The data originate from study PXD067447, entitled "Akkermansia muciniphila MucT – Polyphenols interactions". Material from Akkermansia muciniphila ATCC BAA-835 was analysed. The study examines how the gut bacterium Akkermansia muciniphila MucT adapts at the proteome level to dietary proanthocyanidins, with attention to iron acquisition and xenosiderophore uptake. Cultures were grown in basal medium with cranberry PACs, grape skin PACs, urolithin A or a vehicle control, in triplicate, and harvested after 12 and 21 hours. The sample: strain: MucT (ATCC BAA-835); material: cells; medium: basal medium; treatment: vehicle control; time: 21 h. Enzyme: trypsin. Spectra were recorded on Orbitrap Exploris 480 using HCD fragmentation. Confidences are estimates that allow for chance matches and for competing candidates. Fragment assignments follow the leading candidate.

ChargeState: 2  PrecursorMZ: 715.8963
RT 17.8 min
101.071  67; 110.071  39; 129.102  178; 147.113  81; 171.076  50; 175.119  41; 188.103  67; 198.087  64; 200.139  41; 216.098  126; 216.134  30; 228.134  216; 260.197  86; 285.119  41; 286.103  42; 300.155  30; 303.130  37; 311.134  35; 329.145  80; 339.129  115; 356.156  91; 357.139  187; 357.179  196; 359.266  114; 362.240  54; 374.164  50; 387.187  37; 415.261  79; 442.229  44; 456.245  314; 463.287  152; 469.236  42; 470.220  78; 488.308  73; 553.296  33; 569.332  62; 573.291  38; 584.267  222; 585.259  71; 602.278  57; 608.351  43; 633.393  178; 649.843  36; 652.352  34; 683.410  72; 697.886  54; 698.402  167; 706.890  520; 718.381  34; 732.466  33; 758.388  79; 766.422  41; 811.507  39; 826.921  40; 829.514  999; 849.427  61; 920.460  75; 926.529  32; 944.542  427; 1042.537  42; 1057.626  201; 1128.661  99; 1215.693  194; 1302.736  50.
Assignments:
mz,ion
147.113,y1 +K
362.240,y3 +SK
463.287,y4 +T
633.393,y6 +GI
732.466,y7 +V
829.514,y8 +P
415.261,y8++
944.542,y9 +D
1057.626,y10 +L
1128.661,y11 +A
1215.693,y12 +S
608.351,y12++
1302.736,y13 +S
216.098,b2 +QS
303.130,b3 +S
374.164,b4 +A
602.278,b6 +LD
129.102,y1-H2O
811.507,y8-H2O
926.529,y9-H2O
198.087,b2-H2O
285.119,b3-H2O
286.103,b3-NH3
356.156,b4-H2O
357.139,b4-NH3
469.236,b5-H2O
470.220,b5-NH3
584.267,b6-H2O
101.071,a1
188.103,a2
706.890,p-H2O++
216.134,internal SK
300.155,internal ALD
387.187,internal SALD
Best candidate: QSSALDPVGITSKK 0.99
Elemental formula: C61H107N17O22; Precursor error: +0.3 ppm; Explained intensity: 66%; From protein: Lipoprotein (Amuc_1622, B2ULZ8); Position in protein: 29-42; Organism: Akkermansia muciniphila
Apparently also in the isolation window: NGERPLVFEGKAMETANKR (3+), giving y1 175.119, y6 718.381, b7 766.422, y7 849.427, y8 920.460, b9 1042.537